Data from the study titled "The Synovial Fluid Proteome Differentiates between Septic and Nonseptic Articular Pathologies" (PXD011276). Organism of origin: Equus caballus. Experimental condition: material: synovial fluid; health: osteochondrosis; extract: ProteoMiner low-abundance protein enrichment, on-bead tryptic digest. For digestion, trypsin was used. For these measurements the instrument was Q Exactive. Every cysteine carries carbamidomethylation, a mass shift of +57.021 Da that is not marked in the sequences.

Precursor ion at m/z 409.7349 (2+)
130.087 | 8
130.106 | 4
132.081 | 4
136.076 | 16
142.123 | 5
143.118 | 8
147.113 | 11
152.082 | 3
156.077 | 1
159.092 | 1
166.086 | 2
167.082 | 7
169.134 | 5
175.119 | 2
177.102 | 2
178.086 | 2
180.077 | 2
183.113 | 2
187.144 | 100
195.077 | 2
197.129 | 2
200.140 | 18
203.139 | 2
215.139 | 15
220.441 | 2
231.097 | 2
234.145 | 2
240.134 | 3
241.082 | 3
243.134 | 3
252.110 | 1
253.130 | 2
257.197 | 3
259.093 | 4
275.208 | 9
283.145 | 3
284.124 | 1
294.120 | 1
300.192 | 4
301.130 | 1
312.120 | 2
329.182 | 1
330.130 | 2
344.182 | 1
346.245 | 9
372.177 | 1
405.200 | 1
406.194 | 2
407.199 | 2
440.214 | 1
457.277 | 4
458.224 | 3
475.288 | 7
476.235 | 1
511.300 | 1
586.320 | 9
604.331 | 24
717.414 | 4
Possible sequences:
  TLEEAKK (secure)
Formula: C35H63N9O13; Mass error: +0.9 ppm; Matched intensity: 72%; Bond coverage: 6 of 6; Observed mass: 817.455 Da; Termini: one end was not made by the enzyme; Order taken from the database: none
Fragment assignments:
- y1, 147.113
- y2, 275.208
- y3, 346.245
- y4, 475.288
- y5, 604.331
- y6, 717.414
- b2, 215.139
- b3, 344.182
- y1-NH3, 130.087
- y2-H2O, 257.197
- y4-H2O, 457.277
- y5-H2O, 586.320
- b2-H2O, 197.129
- a2, 187.144
- int AK, 200.140
- int EE-CO, 231.097
- int EE-H2O, 241.082
- int LE, 243.134
- int EE, 259.093
- int EEA-H2O, 312.120
- int EAK, 329.182
- int EEA, 330.130
- int LEE, 372.177
- int EEAK, 458.224